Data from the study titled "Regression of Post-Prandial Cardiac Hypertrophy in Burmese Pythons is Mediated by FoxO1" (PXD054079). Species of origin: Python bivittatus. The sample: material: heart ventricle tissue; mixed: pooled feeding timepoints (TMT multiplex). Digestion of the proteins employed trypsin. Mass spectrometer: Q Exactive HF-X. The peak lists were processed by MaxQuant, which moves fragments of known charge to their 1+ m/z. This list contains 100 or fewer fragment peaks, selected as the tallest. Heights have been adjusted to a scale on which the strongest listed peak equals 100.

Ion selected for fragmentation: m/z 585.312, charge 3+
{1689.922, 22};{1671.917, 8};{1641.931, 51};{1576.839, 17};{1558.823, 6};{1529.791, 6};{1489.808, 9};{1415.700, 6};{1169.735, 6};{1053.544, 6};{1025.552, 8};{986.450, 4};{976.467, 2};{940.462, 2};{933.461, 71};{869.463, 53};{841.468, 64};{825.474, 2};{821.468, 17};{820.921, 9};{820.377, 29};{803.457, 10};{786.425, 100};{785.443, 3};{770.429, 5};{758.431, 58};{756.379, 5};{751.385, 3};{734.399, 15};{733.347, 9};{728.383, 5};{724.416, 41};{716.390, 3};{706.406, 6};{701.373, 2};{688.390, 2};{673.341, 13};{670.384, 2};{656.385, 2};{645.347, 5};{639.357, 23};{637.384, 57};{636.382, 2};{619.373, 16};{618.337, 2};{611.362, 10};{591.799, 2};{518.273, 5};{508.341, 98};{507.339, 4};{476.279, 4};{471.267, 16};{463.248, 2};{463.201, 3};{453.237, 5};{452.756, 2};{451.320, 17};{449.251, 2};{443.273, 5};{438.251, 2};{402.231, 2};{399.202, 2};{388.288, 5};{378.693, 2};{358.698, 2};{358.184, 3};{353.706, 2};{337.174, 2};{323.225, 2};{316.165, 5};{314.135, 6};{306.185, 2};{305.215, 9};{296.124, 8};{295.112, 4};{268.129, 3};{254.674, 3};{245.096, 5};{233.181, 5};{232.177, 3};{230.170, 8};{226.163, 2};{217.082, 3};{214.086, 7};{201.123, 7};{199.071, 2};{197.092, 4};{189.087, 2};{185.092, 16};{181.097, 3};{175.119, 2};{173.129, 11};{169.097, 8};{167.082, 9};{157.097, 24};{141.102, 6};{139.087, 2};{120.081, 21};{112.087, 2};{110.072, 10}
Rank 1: LSNRPAFM(+15.99)PSEGK(+304.21), probability 50%; alternatively ISNRPAFM(+15.99)PSEGK(+304.21), probability 50%
The I/L forms fit the peaks equally well.
Fragment ions for the first candidate: 112.087 imm(R-NH3) | 120.081 imm(F) | 141.102 internal-PA-CO | 157.097 internal-PS-CO | 167.082 internal-PS-H2O | 169.097 internal-PA | 173.129 a_2 | 185.092 internal-PS | 189.087 internal-SE-CO | 199.071 internal-SE-H2O | 201.123 b_2 | 217.082 internal-SE | 226.163 y_1++ | 245.096 internal-M(+15.99)P | 254.674 y_2++ | 295.112 internal-FM(+15.99) | 296.124 internal-PSE-H2O | 305.215 tag ion | 314.135 internal-PSE | 316.165 internal-PAF | 353.706 y_4-H2O++ | 358.184 internal-SNR | 402.231 y_5-H2O++ | 443.273 a_4 | 451.320 y_1 | 463.201 internal-PAFM(+15.99) | 471.267 b_4 | 508.341 y_2 | 611.362 a_6 | 619.373 y_3-H2O | 637.384 y_3 | 639.357 b_6 | 706.406 y_4-H2O | 724.416 y_4 | 758.431 a_7 | 786.425 b_7 | 803.457 y_5-H2O | 820.921 y_12++ | 821.468 y_5 | 869.463 b_8-CH4SO | 933.461 b_8 | 1053.544 b_10-CH4SO | 1489.808 y_11-CH4SO | 1576.839 y_12-CH4SO